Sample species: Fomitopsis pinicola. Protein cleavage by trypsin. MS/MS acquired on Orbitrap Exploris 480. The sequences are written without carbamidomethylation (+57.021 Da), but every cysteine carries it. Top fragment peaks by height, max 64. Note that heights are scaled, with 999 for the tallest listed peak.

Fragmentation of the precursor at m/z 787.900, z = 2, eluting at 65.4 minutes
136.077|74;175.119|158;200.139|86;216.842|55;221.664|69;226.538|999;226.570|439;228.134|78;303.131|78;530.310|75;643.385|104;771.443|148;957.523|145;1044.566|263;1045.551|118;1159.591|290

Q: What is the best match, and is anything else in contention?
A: {"STNLDSWQLNQLR": 0.99}

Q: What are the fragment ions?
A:
m/z 175.12: y1
m/z 303.13: b3
m/z 530.31: y4
m/z 643.39: y5
m/z 771.44: y6
m/z 957.52: y7
m/z 1044.57: y8
m/z 1159.59: y9